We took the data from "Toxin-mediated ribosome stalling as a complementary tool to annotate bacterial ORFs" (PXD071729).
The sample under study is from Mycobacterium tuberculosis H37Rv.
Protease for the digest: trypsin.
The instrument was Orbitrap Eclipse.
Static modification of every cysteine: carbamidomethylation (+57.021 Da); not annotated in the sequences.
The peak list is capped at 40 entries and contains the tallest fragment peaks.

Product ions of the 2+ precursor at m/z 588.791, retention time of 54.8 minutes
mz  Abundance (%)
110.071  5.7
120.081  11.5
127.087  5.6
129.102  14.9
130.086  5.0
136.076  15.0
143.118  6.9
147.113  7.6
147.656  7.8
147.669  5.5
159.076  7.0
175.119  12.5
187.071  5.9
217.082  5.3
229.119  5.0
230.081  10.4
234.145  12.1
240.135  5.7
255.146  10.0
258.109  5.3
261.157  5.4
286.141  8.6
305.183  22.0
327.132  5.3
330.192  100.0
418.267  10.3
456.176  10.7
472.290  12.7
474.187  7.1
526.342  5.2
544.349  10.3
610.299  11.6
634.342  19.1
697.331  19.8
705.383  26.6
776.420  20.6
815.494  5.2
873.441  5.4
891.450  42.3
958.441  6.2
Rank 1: DGIDAASEIASK
ID confidence: 99%
Modifications: none | Molecular formula: C48H81N13O21 | Bonds covered: 8 of 11 | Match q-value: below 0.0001 | Organism: Mycobacterium tuberculosis | Precursor neutral mass: 1175.567 Da | Residues the ladder does not order: D1-I3, S7-E8
What each peak is: 129.10 -> y1-H2O, 130.09 -> y1-NH3, 147.11 -> y1, 234.15 -> y2, 258.11 -> internal DAA, 286.14 -> b3, 305.18 -> y3, 418.27 -> y4, 634.34 -> y6, 705.38 -> y7, 776.42 -> y8, 873.44 -> y9-H2O, 891.45 -> y9